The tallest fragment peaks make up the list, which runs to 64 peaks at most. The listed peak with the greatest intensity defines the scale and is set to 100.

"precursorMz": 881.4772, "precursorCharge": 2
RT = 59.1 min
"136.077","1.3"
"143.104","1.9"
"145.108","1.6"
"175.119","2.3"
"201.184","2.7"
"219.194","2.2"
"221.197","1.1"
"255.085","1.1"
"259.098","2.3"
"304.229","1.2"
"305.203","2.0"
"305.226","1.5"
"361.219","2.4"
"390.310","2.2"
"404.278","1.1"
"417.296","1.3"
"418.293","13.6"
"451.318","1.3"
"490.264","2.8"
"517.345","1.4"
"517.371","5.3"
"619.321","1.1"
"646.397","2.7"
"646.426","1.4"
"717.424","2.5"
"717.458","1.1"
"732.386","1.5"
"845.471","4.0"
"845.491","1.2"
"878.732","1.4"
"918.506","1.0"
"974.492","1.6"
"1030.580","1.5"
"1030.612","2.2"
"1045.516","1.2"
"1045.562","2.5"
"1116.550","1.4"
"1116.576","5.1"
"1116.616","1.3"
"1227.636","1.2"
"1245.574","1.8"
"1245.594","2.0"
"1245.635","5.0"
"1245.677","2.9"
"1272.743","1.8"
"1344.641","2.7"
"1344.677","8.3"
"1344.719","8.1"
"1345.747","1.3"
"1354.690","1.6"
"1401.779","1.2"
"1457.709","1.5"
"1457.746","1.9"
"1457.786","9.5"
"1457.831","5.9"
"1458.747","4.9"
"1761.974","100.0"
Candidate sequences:
* [iTRAQ8plex]-LVEAAELLEESVR, probability 0.99
Modified residues: an iTRAQ 8-plex tag on the N-terminus
Formula: C70[13C]7H132N19[15N]O26
Theoretical neutral mass: 1760.9827 Da
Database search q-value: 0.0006
Neutral mass: 1760.940 Da
Marked peaks: {"175.119": "y1", "361.219": "y3", "490.264": "y4", "732.386": "y6", "845.471": "y7", "1045.562": "y9", "1116.576": "y10", "1245.635": "y11", "1344.719": "y12", "418.293": "b1", "517.371": "b2", "646.397": "b3", "717.458": "b4", "1030.612": "b7", "1272.743": "b9", "1401.779": "b10", "1227.636": "y11-18"}

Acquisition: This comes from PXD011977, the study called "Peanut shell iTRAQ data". Origin (species): Arachis hypogaea. Conditions of this sample: run type: fraction series; material: shell; extract: high-pH reversed-phase peptide fraction; itraq channels: mixed treatment conditions. Proteolytic enzyme: trypsin. Instrument | TripleTOF 5600.